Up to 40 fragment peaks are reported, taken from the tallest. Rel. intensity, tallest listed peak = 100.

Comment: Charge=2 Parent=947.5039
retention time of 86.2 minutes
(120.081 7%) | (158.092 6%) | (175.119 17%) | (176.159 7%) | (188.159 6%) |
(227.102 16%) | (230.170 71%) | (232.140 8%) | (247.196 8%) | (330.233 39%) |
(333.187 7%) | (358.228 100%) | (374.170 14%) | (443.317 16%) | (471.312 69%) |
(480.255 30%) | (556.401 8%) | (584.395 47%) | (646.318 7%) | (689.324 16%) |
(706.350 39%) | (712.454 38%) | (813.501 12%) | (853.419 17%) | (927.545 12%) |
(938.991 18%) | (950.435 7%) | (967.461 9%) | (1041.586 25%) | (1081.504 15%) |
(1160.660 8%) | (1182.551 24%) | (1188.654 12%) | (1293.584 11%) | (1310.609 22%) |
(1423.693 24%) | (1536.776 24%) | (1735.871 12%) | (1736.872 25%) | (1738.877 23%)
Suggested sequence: (tmt)-QLLQTNNFPEFTGR
Estimated confidence: 99%
Alternative assignments: none
Modified residues: a TMT 6/10/11-plex tag on the N-terminus; Mass error: -0.8 ppm; Matched intensity: 90%; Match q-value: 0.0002; Measured neutral mass: 1892.993 Da
Marked peaks: 358.228 is b1, 230.170 is cleaved tag, 471.312 is b2, 584.395 is b3, 706.350 is y6, 330.233 is a1, 712.454 is b4, 480.255 is y4, 1041.586 is b7, 1182.551 is y10, 1423.693 is y12, 1536.776 is y13, 1310.609 is y11, 938.991 is p-NH3++, 853.419 is y7, 175.119 is y1, 689.324 is y6-NH3, 443.317 is a2, 227.102 is internal PE, 1081.504 is y9, 374.170 is internal FPE, 927.545 is b6, 813.501 is b5, 1188.654 is b8, 1293.584 is y11-NH3, 967.461 is y8, 1160.660 is a8, 232.140 is y2, 556.401 is a3, 333.187 is y3, 950.435 is y8-NH3, 120.081 is imm F, 158.092 is y1-NH3

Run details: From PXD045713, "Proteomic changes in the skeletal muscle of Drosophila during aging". The origin of the sample is Drosophila melanogaster. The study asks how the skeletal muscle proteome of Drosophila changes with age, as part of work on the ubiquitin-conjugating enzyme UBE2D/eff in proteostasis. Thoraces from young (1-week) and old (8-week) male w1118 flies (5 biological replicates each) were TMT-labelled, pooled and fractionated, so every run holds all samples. Sample conditions: run type: fraction series; strain: w1118; material: thorax (skeletal muscle), male; mixed conditions: age 1 week and 8 weeks; fraction: 1. The protease used was trypsin. Measured on Orbitrap Fusion (HCD).